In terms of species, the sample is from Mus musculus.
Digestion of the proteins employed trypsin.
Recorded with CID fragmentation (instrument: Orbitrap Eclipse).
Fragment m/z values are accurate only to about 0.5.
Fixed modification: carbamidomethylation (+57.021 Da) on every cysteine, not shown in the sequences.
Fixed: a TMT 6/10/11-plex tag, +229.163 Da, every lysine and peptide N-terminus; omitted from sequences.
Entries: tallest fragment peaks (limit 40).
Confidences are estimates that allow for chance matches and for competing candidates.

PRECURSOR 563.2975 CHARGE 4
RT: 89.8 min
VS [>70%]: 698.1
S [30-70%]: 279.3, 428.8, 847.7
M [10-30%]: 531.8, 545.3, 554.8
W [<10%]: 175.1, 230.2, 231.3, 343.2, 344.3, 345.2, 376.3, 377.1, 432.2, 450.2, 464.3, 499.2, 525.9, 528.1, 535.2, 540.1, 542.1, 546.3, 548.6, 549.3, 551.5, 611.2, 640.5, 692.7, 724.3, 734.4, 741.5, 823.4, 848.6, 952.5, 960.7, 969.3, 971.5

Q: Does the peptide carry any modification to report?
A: No, nothing to report.

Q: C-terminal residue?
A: Arginine (R).

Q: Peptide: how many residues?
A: 16 residues long.

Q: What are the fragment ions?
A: 175.1 is y1, 279.3 is y4^2+, 428.8 is y7^2+, 971.5 is y8, 640.5 is b8^2+, 698.1 is b9^2+, 741.5 is b10^2+, 847.7 is b12^2+, 960.7 is b14^2+, 952.5 is b6-NH3

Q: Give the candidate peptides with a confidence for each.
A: DRLLIEFYDSPDPERR
Estimated confidence: 0.99

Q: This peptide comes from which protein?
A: 1-acyl-sn-glycerol-3-phosphate acyltransferase epsilon (Agpat5, Q9D1E8), residues 290 to 305.

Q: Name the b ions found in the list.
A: b8, b9, b10, b12 and b14.

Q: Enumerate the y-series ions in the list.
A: y1, y4, y7 and y8.